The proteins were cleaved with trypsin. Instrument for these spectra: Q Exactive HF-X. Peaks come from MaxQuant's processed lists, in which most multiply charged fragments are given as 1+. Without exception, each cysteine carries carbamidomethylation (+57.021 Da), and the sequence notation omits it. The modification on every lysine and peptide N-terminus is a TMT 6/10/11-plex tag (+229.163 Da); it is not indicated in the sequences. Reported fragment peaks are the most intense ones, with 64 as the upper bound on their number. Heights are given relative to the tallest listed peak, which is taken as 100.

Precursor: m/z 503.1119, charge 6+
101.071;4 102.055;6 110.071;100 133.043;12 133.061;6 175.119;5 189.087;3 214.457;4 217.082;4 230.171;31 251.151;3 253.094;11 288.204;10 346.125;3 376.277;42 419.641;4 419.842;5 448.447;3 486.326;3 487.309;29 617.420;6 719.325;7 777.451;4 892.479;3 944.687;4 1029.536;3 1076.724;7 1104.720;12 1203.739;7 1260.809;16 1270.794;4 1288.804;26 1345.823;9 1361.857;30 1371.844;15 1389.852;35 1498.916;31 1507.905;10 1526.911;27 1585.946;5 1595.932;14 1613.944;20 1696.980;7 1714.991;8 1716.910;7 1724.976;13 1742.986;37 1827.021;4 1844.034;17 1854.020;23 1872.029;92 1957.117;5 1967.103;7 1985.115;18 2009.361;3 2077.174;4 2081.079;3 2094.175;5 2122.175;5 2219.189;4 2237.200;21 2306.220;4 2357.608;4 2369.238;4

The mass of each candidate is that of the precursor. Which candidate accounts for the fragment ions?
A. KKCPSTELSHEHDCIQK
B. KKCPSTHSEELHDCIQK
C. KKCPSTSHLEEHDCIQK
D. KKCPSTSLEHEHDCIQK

KKCPSTHSEELHDCIQK (B). Series b and y, matched ions: 12 for A, 16 for B, 13 for C and 12 for D.

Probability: 0.99
Fragment annotation:
376.277	y_1
617.420	y_3
777.451	y_4
892.479	y_5
1029.536	y_6
944.687	b_2
1104.720	b_3
1288.804	b_5
1389.852	b_6
1526.911	b_7
1613.944	b_8
1742.986	b_9
1872.029	b_10
1985.115	b_11
2122.175	b_12
2237.200	b_13
486.326	y_2-H2O
487.309	y_2-NH3
1270.794	b_5-H2O
1371.844	b_6-H2O
1595.932	b_8-H2O
1724.976	b_9-H2O
1854.020	b_10-H2O
1967.103	b_11-H2O
2219.189	b_13-H2O
1076.724	a_3
1260.809	a_5
1361.857	a_6
1498.916	a_7
1585.946	a_8
1714.991	a_9
1844.034	a_10
1957.117	a_11
2094.175	a_12
189.087	internal-ST
217.082	internal-SE
251.151	internal-LH
253.094	internal-HD
346.125	internal-SEE
101.071	imm. Q
102.055	imm. E
110.071	imm. H
133.043	imm. C(cam)
230.171	whole tag